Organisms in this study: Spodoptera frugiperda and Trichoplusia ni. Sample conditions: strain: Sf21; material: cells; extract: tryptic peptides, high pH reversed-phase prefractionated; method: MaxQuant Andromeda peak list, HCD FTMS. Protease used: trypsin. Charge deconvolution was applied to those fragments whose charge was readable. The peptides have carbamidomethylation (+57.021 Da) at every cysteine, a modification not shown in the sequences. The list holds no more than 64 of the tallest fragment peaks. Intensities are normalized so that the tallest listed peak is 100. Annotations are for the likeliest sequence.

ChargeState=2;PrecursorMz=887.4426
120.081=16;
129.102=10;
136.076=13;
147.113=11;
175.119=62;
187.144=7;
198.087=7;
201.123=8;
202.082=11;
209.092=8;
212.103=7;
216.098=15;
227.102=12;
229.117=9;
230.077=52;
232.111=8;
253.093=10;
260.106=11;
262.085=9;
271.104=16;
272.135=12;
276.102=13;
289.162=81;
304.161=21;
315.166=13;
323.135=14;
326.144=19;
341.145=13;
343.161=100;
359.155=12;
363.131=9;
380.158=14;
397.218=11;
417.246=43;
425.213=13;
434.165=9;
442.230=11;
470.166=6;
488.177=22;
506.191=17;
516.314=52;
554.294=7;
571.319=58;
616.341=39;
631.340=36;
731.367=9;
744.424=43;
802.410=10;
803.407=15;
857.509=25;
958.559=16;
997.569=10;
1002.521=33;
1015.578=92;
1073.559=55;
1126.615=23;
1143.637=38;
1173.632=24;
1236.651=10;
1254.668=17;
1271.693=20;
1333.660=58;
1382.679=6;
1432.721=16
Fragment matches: 175.12 y1, 202.08 a2, 230.08 b2, 272.14 y2-NH3, 289.16 y2, 315.17 a3, 343.16 b3, 442.23 b4, 616.34 y5, 731.37 y6, 802.41 y7, 1002.52 y9, 1073.56 y10
Peptide: NDLVCVASIADVLDNR
Certainty: 99%
PTMs: only the fixed ones
Precursor mass error: -1.2 ppm
Intensity explained: 33%
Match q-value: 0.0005
Residues the ladder does not order: N1-D2, C5-V6, S8-I9, V12-D14